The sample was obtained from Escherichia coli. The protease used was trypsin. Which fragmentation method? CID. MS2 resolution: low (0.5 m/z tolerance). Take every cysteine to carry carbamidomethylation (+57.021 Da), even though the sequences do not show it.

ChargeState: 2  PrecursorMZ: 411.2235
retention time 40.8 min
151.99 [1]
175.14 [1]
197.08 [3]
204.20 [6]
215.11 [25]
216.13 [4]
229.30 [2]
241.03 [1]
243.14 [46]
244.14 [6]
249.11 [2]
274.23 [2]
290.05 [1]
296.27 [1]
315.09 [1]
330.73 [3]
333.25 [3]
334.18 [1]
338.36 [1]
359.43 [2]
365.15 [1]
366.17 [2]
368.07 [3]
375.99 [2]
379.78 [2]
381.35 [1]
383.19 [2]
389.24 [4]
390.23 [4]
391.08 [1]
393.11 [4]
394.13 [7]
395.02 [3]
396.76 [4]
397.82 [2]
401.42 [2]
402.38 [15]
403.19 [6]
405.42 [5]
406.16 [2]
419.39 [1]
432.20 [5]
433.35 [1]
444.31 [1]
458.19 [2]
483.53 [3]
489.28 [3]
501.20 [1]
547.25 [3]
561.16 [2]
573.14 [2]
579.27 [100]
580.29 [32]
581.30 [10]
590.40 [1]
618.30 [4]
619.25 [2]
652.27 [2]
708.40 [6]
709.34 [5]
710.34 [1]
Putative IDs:
1) LEFVEGK: near certain
Formula: C38H60N8O12
Theoretical neutral mass: 820.4331 Da
Precursor error: -0.8 ppm
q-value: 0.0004
Protein match: Phosphoglycerate kinase (pgk, Q8XD03)
Position in protein: 367-373
Species: Escherichia coli
Measured neutral mass: 820.432 Da
Order taken from the database: G6-K7
Fragment annotation: 204.20 (y2); 333.25 (y3); 432.20 (y4); 579.27 (y5); 708.40 (y6); 243.14 (b2); 390.23 (b3); 489.28 (b4); 618.30 (b5); 215.11 (a2); 402.38 (precursor-H2O²⁺); 391.08 (b3 isotope); 433.35 (y4 isotope); 580.29 (y5 isotope); 619.25 (b5 isotope)